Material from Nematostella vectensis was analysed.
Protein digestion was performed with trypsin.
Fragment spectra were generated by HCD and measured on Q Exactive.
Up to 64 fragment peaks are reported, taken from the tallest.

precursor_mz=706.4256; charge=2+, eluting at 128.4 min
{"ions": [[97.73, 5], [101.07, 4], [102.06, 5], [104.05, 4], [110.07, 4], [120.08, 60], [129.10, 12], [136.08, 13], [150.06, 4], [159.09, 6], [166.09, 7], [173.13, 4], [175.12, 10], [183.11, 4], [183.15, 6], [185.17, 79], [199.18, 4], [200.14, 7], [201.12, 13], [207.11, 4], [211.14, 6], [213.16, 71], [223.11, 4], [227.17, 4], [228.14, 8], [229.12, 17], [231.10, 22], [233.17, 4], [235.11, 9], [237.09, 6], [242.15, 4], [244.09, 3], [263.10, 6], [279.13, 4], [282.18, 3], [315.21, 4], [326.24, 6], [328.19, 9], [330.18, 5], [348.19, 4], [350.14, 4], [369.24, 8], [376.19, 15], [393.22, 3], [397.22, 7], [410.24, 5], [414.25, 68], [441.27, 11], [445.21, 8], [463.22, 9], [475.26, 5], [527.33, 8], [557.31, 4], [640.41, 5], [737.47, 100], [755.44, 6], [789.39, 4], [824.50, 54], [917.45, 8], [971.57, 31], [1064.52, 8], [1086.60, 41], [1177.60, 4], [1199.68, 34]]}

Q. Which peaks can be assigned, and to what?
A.
- 175.12: y1 +R
- 414.25: y4 +PAA
- 527.33: y5 +I
- 640.41: y6 +L
- 737.47: y7 +P
- 369.24: y7(2+)
- 824.50: y8 +S
- 971.57: y9 +F
- 1086.60: y10 +D
- 1199.68: y11 +L
- 213.16: b2 +LV
- 326.24: b3 +L
- 441.27: b4 +D
- 397.22: y4-NH3
- 185.17: a2
- 183.15: int PL-CO
- 199.18: int LI-CO
- 201.12: int LD-CO
- 207.11: int FS-CO
- 211.14: int PL
- 227.17: int LI
- 229.12: int LD
- 235.11: int FS
- 263.10: int DF
- 282.18: int IPA
- 328.19: int VLD
- 350.14: int DFS
- 376.19: int LDF
- 463.22: int LDFS
- 475.26: int VLDF
- 120.08: Imm-F

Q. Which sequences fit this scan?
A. LVLDFSPLIPAAR (prob. 99%)

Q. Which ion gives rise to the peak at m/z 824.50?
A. The ion y8 accounts for m/z 824.50: the last 8 residues (SPLIPAAR), charge 1+.

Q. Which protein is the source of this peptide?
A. 15-oxoprostaglandin 13-reductase (NEMVEDRAFT_v1g165928, A7S3A7), residues 293 to 305.

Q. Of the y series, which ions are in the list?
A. y1, y4, y5, y6, y7, y8, y9, y10 and y11.